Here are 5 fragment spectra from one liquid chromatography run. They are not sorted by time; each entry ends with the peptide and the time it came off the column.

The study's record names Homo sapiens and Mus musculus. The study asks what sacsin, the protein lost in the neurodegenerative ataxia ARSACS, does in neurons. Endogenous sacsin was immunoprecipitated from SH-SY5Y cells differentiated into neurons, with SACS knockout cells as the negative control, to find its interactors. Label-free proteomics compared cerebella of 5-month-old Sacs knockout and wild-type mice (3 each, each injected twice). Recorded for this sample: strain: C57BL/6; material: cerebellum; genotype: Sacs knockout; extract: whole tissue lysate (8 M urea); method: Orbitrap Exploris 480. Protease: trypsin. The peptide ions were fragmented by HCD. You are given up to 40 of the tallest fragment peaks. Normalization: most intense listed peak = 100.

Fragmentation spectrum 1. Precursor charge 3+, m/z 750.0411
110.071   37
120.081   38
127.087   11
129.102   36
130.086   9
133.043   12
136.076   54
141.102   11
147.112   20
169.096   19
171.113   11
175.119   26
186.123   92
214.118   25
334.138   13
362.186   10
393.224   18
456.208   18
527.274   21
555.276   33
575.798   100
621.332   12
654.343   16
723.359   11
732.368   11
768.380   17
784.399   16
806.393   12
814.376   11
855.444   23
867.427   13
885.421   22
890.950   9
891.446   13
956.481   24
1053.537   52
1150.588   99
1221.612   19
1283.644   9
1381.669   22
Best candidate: NVPAGTEVVC[+57.0215]APPTAYIDFAR (confidence 0.99)
Annotated peaks: 575.798 -> y10^2+, 1150.588 -> y10, 186.123 -> a2, 136.076 -> Imm-Y, 1053.537 -> y9, 120.081 -> Imm-F, 555.276 -> int(PAGTEV), 175.119 -> y1, 214.118 -> b2, 956.481 -> y8, 855.444 -> y7, 1381.669 -> y12, 527.274 -> y9^2+, 169.096 -> int(PA), 1221.612 -> y11, 393.224 -> y3, 456.208 -> int(PAGTE), 768.380 -> b8, 784.399 -> y6, 334.138 -> int(DFA), 621.332 -> y5, 133.043 -> Imm-C(cam), 141.102 -> int(PA-28)
Retention time: 64.0 min

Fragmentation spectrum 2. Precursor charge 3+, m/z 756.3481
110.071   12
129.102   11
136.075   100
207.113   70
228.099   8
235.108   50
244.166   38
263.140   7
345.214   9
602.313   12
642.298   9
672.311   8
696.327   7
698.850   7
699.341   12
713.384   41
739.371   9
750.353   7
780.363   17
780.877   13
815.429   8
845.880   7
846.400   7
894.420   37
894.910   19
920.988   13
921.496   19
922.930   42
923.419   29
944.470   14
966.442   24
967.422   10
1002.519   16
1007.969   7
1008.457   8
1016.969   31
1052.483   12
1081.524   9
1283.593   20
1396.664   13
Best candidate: YATSGPMYLSDHENVGAETPK (confidence 0.99)
Annotated peaks: 136.075 -> Imm-Y, 207.113 -> a2, 235.108 -> b2, 922.930 -> y17^2+, 244.166 -> y2, 894.420 -> y16^2+, 1016.969 -> y19^2+, 966.442 -> y18^2+, 1283.593 -> y12, 780.363 -> y14^2+, 944.470 -> y9, 1396.664 -> y13, 110.071 -> Imm-H, 1052.483 -> y20^2+, 602.313 -> y6, 129.102 -> y1-18, 345.214 -> y3, 642.298 -> y12^2+, 1081.524 -> y10, 815.429 -> y8, 1008.457 -> y19-17^2+, 698.850 -> y13^2+, 750.353 -> precursor-18^3+, 1007.969 -> y19-18^2+, 845.880 -> y15^2+
Retention time: 37.5 min

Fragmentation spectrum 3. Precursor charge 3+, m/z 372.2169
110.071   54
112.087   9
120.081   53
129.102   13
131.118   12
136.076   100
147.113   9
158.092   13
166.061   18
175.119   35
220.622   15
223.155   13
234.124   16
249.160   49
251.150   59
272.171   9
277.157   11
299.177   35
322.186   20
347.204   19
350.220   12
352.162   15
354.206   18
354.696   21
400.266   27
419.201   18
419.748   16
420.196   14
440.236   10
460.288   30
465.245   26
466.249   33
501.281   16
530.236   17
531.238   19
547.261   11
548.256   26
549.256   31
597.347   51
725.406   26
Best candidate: LYLQHLTAR (confidence 0.99)
Annotated peaks: 136.076 -> Imm-Y, 251.150 -> int(HL), 110.071 -> Imm-H, 597.347 -> y5, 249.160 -> a2, 299.177 -> y5^2+, 175.119 -> y1, 460.288 -> y4, 725.406 -> y6, 354.696 -> y6-17^2+, 347.204 -> y3, 419.748 -> y7^2+, 501.281 -> y8^2+, 223.155 -> int(HL-28), 158.092 -> y1-17, 277.157 -> b2, 112.087 -> Imm-R-17
Retention time: 30.1 min

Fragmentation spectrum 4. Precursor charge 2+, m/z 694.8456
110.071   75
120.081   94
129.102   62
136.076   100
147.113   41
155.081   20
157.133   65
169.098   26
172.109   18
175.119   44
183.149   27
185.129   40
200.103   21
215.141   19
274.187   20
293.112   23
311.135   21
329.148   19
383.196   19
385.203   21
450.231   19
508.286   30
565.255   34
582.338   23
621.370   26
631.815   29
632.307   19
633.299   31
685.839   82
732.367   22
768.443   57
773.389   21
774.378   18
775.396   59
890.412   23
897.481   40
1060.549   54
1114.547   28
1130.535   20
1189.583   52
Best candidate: QAEYEFLSFVR (confidence 0.99)
Annotated peaks: 136.076 -> Imm-Y, 120.081 -> Imm-F, 685.839 -> precursor-18^2+, 768.443 -> y6, 1060.549 -> y8, 1189.583 -> y9, 175.119 -> y1, 897.481 -> y7, 508.286 -> y4, 621.370 -> y5, 293.112 -> int(EY), 311.135 -> b3-18, 200.103 -> b2, 274.187 -> y2, 329.148 -> b3, 172.109 -> a2
Retention time: 68.2 min

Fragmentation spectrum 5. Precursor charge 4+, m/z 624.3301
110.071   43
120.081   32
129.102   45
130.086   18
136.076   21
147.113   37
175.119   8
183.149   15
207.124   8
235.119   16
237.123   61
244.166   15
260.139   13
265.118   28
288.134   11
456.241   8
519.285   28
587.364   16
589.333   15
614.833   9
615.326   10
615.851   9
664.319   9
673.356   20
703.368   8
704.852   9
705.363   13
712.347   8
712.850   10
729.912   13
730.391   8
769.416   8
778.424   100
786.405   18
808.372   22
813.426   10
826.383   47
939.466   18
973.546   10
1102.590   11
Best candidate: TWVHSTNIPIDKEEEKPVMLK (confidence 0.99)
Annotated peaks: 778.424 -> y13^2+, 826.383 -> b7, 129.102 -> y1-18, 110.071 -> Imm-H, 147.113 -> y1, 519.285 -> y13^3+, 808.372 -> b7-18, 673.356 -> y11^2+, 130.086 -> y1-17, 939.466 -> b8, 587.364 -> y5, 260.139 -> a2, 288.134 -> b2, 1102.590 -> y9, 973.546 -> y8, 615.851 -> y10^2+, 712.347 -> b6, 703.368 -> y18^3+, 769.416 -> y13-18^2+
Retention time: 39.5 min